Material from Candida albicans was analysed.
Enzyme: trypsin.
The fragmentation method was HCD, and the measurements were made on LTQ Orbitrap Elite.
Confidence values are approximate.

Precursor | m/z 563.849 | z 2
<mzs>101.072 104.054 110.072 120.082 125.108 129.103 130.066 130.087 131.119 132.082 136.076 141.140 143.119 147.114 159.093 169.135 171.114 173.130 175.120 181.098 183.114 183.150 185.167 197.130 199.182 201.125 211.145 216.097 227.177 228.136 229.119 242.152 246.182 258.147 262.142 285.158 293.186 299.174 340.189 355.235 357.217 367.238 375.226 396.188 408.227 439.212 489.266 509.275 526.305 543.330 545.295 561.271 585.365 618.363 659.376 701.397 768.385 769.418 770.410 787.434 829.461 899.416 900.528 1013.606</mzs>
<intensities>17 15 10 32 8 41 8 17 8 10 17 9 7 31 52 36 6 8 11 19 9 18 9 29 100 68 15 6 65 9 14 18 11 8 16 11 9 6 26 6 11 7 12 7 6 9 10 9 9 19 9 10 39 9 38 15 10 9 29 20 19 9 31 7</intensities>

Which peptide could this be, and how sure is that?
LLIQGLNIDK [0.99]

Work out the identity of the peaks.
147.114 (y1) | 262.142 (y2) | 375.226 (y3) | 489.266 (y4) | 659.376 (y6) | 787.434 (y7) | 900.528 (y8) | 1013.606 (y9) | 227.177 (b2) | 129.103 (y1-H2O) | 130.087 (y1-NH3) | 357.217 (y3-H2O) | 769.418 (y7-H2O) | 770.410 (y7-NH3) | 199.182 (a2) | 285.158 (GLN internal) | 299.174 (IQG internal) | 355.235 (LIQ internal) | 101.072 (immonium Q)

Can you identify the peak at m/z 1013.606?
m/z 1013.606 = y9; the last 9 residues (LIQGLNIDK), charge 1+.

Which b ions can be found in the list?
b2.

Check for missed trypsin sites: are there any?
Zero.